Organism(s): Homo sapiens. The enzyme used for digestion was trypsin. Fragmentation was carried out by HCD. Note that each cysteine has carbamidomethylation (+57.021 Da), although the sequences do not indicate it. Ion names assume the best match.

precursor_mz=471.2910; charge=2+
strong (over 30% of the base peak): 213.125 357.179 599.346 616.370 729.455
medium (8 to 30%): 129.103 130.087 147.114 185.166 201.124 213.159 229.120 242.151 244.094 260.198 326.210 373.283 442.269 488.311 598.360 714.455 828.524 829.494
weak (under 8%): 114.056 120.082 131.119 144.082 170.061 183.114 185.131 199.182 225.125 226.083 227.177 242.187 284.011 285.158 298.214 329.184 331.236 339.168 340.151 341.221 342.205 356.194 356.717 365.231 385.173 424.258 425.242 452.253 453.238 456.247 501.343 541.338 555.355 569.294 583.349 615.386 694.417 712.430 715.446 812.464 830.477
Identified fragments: y1 (147.11) | y2 (260.20) | y3 (373.28) | y4 (488.31) | y5 (616.37) | y6 (729.46) | y6^2 (365.23) | y7 (828.52) | b1 (114.06) | b2 (213.13) | b3 (326.21) | b5 (569.29) | y1-H2O (129.10) | y1-NH3 (130.09) | y2-H2O (242.19) | y5-H2O (598.36) | y5-NH3 (599.35) | y6-NH3 (712.43) | y6-NH3^2 (356.72) | a2 (185.13) | a3 (298.21) | int VL-CO (185.17) | int II-CO (199.18) | int DI-CO (201.12) | int VL (213.16) | int II (227.18) | int DI (229.12) | int LQ (242.15) | int QD (244.09) | int VLQ (341.22) | int DII (342.21) | int LQD (357.18) | int VLQD (456.25)
Possible peptides:
#1 (ac)-AVLQDIIK	very high, 99%
PTMs: acetylation on the N-terminus | Monoisotopic mass: 940.5593 Da | Precursor mass error: +8.6 ppm | Protein match: Probable methyltransferase-like protein 25 (METTL25, Q8N6Q8) | Taxon: Homo sapiens | Residues the ladder does not order: none